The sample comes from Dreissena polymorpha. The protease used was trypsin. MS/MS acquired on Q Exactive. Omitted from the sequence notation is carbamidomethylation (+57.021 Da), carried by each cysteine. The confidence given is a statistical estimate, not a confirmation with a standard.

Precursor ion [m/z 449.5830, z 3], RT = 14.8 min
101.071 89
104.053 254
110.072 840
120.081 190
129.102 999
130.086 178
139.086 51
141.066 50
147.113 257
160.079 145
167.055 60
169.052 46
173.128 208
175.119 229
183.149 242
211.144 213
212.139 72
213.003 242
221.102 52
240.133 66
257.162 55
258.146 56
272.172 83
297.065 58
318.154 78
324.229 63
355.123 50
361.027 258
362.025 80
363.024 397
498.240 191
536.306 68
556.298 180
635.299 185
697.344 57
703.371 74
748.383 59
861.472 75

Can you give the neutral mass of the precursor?
That works out to 1345.727 Da: (m/z − 1.00728) × 3.

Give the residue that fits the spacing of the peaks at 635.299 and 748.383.
Subtraction gives 113.084, which matches the residue mass of leucine or isoleucine (L/I) (113.084).

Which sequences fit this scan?
M(ox)KPILLHGHER, probability 99%

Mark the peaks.
y(1) (175.119), y(4) (498.240), y(5) (635.299), y(5)++ (318.154), y(6) (748.383), y(7) (861.472), y(9)++ (536.306), b(2)-CH4SO (212.139), int(PIL) (324.229), Imm-M (104.053), Imm-H (110.072)